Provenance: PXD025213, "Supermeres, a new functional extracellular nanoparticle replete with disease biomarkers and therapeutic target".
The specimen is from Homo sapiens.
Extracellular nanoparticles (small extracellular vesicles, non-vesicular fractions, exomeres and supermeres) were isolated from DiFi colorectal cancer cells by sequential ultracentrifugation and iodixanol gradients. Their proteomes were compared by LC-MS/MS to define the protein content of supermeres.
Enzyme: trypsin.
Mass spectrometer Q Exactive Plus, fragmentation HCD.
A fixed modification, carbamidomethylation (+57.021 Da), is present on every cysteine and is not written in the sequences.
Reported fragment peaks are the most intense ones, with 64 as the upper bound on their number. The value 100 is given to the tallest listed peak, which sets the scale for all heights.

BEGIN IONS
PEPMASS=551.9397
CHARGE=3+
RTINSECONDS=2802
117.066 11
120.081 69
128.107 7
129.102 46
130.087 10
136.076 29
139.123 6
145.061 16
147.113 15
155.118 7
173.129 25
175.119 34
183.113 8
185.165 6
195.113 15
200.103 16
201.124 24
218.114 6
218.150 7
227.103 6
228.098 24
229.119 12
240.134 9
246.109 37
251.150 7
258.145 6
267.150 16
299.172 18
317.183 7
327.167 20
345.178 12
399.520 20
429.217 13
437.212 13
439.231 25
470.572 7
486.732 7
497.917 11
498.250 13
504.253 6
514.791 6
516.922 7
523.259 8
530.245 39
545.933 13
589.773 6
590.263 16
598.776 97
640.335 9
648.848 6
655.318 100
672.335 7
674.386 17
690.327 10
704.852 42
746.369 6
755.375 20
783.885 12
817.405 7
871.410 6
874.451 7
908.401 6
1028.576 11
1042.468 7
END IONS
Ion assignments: 175.119 y_1 +R, 439.231 y_3 +TY, 429.217 y_6(2+) +RFD, 486.732 y_7(2+) +D, 530.245 y_8(2+) +S, 598.776 y_9(2+) +H, 655.318 y_10(2+) +I, 704.852 y_11(2+) +V, 755.375 y_12(2+) +T, 783.885 y_13(2+) +G, 145.061 b_2 +SG, 246.109 b_3 +T, 345.178 b_4 +V, 1042.468 y_8-NH3, 589.773 y_9-H2O(2+), 590.263 y_9-NH3(2+), 746.369 y_12-H2O(2+), 228.098 b_3-H2O, 327.167 b_4-H2O, 117.066 a_2, 218.114 a_3, 317.183 a_4, 545.933 precursor-H2O(3+), 173.129 internal-TV-CO, 183.113 internal-TV-H2O, 201.124 internal-TV, 240.134 internal-GTV-H2O, 251.150 internal-IH, 258.145 internal-GTV, 120.081 imm F, 136.076 imm Y
Hits:
- SGTVIHSDRFDTYR | high, 99%
Modifications: none
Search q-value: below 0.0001
Taxon: Homo sapiens
Measured neutral mass: 1652.797 Da